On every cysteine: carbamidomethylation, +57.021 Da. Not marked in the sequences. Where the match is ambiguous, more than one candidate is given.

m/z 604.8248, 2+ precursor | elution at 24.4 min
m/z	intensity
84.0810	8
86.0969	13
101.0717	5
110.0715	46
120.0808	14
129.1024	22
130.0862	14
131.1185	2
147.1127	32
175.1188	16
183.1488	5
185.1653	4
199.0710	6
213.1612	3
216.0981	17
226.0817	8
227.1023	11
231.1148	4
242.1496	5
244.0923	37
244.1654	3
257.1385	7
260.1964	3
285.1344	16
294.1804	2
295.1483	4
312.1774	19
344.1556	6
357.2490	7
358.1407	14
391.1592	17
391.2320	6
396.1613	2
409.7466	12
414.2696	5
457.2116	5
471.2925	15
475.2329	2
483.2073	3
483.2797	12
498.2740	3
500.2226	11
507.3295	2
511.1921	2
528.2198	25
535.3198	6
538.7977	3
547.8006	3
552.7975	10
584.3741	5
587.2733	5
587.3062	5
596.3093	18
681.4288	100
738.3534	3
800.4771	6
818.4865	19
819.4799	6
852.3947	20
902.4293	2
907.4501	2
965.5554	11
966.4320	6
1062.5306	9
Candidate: NEFHPIGGPIK
Confidence: 99%
Modified residues: none; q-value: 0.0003; Protein match: Actin-interacting protein 1 (PSYICH_LOCUS10029, A0A9P0GHV1); Taxon: Psylliodes chrysocephalus; Observed mass: 1207.635 Da
Fragment ions: 147.1127 -> y1; 260.1964 -> y2; 357.2490 -> y3; 414.2696 -> y4; 471.2925 -> y5; 584.3741 -> y6; 681.4288 -> y7; 818.4865 -> y8; 409.7466 -> y8(2+); 965.5554 -> y9; 483.2797 -> y9(2+); 547.8006 -> y10(2+); 244.0923 -> b2; 391.1592 -> b3; 528.2198 -> b4; 738.3534 -> b6; 852.3947 -> b8; 475.2329 -> b9(2+); 1062.5306 -> b10; 129.1024 -> y1-18; 130.0862 -> y1-17; 538.7977 -> y10-18(2+); 226.0817 -> b2-18; 511.1921 -> b4-17; 216.0981 -> a2; 500.2226 -> a4; 596.3093 -> prec-17(2+); 257.1385 -> FH-28 internal; 285.1344 -> FH internal; 535.3198 -> PIGGPI internal; 84.0810 -> K-17 immonium; 86.0969 -> L/I immonium; 110.0715 -> H immonium; 120.0808 -> F immonium

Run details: The sample was prepared from Psylliodes chrysocephalus. Sample details: material: whole body, adult females (pool of 4). Enzyme used for proteolysis: trypsin. Mass spectrometer: Q Exactive. Fragmentation method: HCD.